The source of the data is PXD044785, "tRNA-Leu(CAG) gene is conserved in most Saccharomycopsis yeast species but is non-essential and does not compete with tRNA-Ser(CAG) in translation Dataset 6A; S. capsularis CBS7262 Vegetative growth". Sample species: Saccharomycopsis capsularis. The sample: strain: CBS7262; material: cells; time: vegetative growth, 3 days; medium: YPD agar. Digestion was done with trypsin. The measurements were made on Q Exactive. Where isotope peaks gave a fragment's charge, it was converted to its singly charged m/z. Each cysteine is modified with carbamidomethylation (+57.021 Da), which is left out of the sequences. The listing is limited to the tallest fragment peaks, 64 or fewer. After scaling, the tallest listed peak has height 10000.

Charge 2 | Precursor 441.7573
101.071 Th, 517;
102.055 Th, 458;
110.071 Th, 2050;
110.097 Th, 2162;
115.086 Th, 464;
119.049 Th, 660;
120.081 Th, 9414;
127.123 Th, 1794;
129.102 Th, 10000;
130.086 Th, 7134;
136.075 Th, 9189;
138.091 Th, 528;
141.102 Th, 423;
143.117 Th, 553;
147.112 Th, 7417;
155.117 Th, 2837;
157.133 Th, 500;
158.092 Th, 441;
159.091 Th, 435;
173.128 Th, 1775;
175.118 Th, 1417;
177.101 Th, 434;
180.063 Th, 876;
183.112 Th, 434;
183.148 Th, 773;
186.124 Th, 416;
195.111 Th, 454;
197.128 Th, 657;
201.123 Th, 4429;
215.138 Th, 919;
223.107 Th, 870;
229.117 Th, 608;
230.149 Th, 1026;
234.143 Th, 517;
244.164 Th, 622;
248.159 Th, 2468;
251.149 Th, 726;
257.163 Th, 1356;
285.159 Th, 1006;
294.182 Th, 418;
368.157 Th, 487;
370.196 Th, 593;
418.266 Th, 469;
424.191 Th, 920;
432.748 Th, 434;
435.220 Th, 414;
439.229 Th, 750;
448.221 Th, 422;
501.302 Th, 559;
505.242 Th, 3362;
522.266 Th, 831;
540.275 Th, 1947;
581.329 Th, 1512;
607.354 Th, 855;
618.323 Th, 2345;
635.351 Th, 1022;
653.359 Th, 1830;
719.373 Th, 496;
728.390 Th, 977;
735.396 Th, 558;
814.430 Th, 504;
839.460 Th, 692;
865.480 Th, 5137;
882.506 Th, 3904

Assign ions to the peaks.
147.112 is y1, 248.159 is y2, 418.266 is y4, 581.329 is y5, 728.390 is y6, 155.117 is b1, 522.266 is b4, 635.351 is b5, 129.102 is y1-18, 130.086 is y1-17, 230.149 is y2-18, 201.123 is y4-17^2+, 285.159 is b2-17, 448.221 is b3-17, 505.242 is b4-17, 618.323 is b5-17, 719.373 is b6-17, 127.123 is a1, 607.354 is a5, 432.748 is precursor-18^2+, 882.506 is precursor, 197.128 is internal-LT-18, 215.138 is internal-LT, 368.157 is internal-FYG, 435.220 is internal-YGLT, 120.081 is immonium F, 136.075 is immonium Y

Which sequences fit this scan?
[Delta:H(2)C(2)]-KFYGLTK
Probability correct: 0.90

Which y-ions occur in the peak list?
y1, y2, y4, y5 and y6.

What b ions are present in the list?
b1, b4 and b5.

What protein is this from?
40S ribosomal protein S6 (DASC09_037600, A0AAV5QPE7, Saccharomycopsis crataegensis), residues 143 to 149.

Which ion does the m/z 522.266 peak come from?
You are looking at b4 at m/z 522.266, which corresponds to the first 4 residues (KFYG), charge 1+.